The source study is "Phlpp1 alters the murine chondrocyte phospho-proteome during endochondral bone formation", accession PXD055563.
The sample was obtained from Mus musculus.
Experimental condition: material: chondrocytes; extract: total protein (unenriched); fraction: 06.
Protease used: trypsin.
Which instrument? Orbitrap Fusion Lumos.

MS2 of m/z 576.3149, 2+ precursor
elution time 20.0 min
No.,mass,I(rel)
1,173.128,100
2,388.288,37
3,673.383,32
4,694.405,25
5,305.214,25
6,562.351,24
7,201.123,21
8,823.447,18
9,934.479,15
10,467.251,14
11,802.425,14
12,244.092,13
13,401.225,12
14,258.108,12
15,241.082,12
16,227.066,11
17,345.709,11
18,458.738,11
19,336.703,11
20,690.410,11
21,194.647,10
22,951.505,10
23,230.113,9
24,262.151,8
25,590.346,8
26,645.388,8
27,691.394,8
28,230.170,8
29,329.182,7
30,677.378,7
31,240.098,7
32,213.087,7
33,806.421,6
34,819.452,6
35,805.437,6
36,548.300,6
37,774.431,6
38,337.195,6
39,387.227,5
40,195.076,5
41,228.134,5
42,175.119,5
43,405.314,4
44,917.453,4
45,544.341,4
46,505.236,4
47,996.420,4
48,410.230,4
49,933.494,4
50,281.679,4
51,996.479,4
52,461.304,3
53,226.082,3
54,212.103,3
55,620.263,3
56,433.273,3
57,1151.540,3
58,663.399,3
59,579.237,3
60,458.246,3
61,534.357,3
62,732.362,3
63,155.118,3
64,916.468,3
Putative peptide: TVQEK(+304.21)EN
Assignment confidence: 0.80
Neutral mass: 1150.615 Da
Ion assignments: 173.13 -> a(2); 201.12 -> b(2); 244.09 -> y(2)-H2O; 305.21 -> cleaved tag; 329.18 -> b(3); 467.25 -> y(5)-H2O²⁺; 673.38 -> internal-EK(+304.21)E-H2O; 677.38 -> y(3)-NH3; 690.41 -> internal-QEK(+304.21); 691.39 -> internal-EK(+304.21)E; 694.41 -> y(3); 805.44 -> y(4)-H2O; 806.42 -> y(4)-NH3; 819.45 -> internal-QEK(+304.21)E; 823.45 -> y(4); 933.49 -> y(5)-H2O; 934.48 -> y(5)-NH3; 951.51 -> y(5)